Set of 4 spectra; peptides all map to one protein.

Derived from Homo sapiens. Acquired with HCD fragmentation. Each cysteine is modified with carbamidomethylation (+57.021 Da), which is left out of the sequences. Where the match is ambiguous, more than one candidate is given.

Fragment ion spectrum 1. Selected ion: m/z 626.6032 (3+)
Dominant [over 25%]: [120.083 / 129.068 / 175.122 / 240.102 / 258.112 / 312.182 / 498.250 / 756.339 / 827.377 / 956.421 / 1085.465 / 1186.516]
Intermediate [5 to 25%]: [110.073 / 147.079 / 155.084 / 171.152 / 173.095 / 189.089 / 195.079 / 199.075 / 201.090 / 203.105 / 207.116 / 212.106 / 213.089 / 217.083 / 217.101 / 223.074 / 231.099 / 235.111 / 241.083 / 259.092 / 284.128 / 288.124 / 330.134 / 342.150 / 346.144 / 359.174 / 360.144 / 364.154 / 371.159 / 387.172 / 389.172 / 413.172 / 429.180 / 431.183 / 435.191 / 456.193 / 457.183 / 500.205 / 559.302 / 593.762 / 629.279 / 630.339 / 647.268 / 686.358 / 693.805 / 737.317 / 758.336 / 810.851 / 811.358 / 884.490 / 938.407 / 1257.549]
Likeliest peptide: EQFSEATEEAEEGEHR
Certainty: near certain
Assigned peaks: 175.122 y1+ +R | 312.182 y2+ +H | 498.250 y4+ +GE | 756.339 y6+ +EE | 827.377 y7+ +A | 956.421 y8+ +E | 1085.465 y9+ +E | 1186.516 y10+ +T | 593.762 y10++ | 1257.549 y11+ +A | 629.279 y11++ | 693.805 y12++ +E | 737.317 y13++ +S | 810.851 y14++ +F | 258.112 b2+ +EQ | 938.407 y8-H2O+ | 240.102 b2-H2O+ | 241.083 b2-NH3+ | 387.172 b3-H2O+ | 155.084 internal-AT-H2O | 173.095 internal-AT | 189.089 internal-SE-CO | 199.075 internal-SE-H2O | 201.090 internal-EA | 203.105 internal-TE-CO | 207.116 internal-FS-CO | 213.089 internal-TE-H2O | 217.083 internal-SE | 217.101 internal-FS-H2O | 231.099 internal-TE | 235.111 internal-FS | 288.124 internal-SEA | 330.134 internal-EEA | 346.144 internal-FSE-H2O | 360.144 internal-TEE | 364.154 internal-FSE | 389.172 internal-SEAT | 431.183 internal-EATE | 435.191 internal-FSEA | 110.073 imm. H | 120.083 imm. F | 811.358 y14++ M+1

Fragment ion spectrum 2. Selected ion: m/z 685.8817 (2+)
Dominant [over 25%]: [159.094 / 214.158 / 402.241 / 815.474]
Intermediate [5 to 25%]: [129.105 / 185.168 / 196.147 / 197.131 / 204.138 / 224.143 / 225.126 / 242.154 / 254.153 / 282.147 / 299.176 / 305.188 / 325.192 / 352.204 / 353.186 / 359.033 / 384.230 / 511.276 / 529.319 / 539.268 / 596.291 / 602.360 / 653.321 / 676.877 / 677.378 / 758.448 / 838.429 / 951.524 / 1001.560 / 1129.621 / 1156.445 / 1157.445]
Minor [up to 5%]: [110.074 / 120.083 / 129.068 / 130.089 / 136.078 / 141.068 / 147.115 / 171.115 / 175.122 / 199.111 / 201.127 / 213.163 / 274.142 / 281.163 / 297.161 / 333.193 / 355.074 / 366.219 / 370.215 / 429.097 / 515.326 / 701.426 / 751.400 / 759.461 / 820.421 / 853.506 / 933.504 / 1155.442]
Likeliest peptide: QLGAWGGVSIPTGK
Certainty: near certain
Assigned peaks: 147.115 y1+ +K | 204.138 y2+ +G | 305.188 y3+ +T | 402.241 y4+ +P | 515.326 y5+ +I | 602.360 y6+ +S | 701.426 y7+ +V | 758.448 y8+ +G | 815.474 y9+ +G | 1001.560 y10+ +W | 1129.621 y12+ +GA | 242.154 b2+ +QL | 299.176 b3+ +G | 370.215 b4+ +A | 129.105 y1-H2O+ | 130.089 y1-NH3+ | 384.230 y4-H2O+ | 224.143 b2-H2O+ | 225.126 b2-NH3+ | 281.163 b3-H2O+ | 282.147 b3-NH3+ | 352.204 b4-H2O+ | 353.186 b4-NH3+ | 539.268 b5-NH3+ | 596.291 b6-NH3+ | 653.321 b7-NH3+ | 751.400 b8-H2O+ | 838.429 b9-H2O+ | 951.524 b10-H2O+ | 214.158 a2+ | 676.877 precursor-H2O++ | 677.378 precursor-NH3++ | 129.068 internal-GA | 171.115 internal-LG | 199.111 internal-PT | 201.127 internal-SI | 159.094 imm. W

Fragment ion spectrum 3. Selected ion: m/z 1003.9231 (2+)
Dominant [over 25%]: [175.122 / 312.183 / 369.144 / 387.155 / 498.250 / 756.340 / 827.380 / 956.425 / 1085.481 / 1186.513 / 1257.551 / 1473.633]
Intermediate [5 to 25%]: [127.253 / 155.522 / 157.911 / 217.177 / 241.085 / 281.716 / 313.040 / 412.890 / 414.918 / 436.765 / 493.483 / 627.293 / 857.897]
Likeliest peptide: EEQFSEATEEAEEGEHR
Certainty: near certain
Assigned peaks: 175.122 y1+ +R | 312.183 y2+ +H | 498.250 y4+ +GE | 627.293 y5+ +E | 756.340 y6+ +E | 827.380 y7+ +A | 956.425 y8+ +E | 1085.481 y9+ +E | 1186.513 y10+ +T | 1257.551 y11+ +A | 1473.633 y13+ +SE | 387.155 b3+ +EEQ | 241.085 b2-H2O+ | 369.144 b3-H2O+

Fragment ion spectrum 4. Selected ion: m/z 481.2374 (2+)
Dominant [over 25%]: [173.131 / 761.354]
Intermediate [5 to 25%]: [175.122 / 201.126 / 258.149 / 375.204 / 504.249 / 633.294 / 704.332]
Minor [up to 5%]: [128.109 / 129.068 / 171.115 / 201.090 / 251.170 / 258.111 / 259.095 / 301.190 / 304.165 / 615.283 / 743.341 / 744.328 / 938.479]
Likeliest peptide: SLGAEEAER
Certainty: near certain
Assigned peaks: 175.122 y1+ +R | 304.165 y2+ +E | 375.204 y3+ +A | 504.249 y4+ +E | 633.294 y5+ +E | 704.332 y6+ +A | 761.354 y7+ +G | 201.126 b2+ +SL | 258.149 b3+ +G | 615.283 y5-H2O+ | 743.341 y7-H2O+ | 744.328 y7-NH3+ | 173.131 a2+ | 129.068 internal-GA | 171.115 internal-LG | 201.090 internal-AE | 258.111 internal-GAE | 259.095 internal-EE

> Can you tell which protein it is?
Testis-specific protein 10-interacting protein (TSGA10IP, Q3SY00).

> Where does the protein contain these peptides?
QLGAWGGVSIPTGK (174-187), SLGAEEAER (219-227), EEQFSEATEEAEEGEHR (246-262), EQFSEATEEAEEGEHR (247-262).

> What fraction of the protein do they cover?
40/556 residues (7%).